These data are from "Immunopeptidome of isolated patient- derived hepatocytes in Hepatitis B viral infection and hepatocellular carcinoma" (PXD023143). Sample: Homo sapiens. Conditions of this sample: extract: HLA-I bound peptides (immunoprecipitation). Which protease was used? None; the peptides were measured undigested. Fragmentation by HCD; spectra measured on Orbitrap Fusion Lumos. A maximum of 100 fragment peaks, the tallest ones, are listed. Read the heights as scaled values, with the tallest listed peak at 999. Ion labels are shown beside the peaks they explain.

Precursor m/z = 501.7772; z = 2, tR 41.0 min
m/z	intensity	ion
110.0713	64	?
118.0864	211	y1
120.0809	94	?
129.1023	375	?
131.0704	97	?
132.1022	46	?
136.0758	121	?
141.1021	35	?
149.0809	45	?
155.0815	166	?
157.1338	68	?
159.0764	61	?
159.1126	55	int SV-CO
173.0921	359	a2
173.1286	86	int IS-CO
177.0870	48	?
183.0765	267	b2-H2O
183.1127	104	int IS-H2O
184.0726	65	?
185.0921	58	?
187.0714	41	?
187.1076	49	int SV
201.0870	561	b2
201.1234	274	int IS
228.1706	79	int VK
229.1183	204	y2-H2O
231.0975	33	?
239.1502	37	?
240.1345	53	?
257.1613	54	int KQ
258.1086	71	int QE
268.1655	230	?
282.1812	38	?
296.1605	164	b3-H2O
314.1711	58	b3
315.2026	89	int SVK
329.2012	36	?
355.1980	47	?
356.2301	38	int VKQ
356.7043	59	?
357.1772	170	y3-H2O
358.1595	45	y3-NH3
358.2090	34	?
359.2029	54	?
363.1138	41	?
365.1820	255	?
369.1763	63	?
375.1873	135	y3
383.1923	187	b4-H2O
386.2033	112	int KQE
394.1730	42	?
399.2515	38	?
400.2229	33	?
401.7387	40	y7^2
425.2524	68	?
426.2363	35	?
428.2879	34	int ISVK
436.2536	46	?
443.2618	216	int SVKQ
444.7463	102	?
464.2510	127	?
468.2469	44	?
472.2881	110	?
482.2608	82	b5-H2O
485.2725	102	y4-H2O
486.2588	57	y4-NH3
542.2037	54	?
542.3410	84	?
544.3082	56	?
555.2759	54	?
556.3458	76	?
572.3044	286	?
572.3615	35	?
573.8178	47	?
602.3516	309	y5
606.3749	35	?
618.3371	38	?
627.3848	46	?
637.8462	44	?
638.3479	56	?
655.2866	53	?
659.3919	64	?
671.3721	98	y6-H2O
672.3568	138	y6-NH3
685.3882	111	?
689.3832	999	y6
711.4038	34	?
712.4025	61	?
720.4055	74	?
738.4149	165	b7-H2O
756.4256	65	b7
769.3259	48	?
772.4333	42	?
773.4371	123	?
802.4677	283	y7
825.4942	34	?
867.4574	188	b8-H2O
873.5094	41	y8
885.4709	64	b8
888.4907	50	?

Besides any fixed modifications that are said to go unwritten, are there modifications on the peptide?
Negative.

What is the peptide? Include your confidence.
EAISVKQEV
Est. probability: 99%
Competing matches: none in contention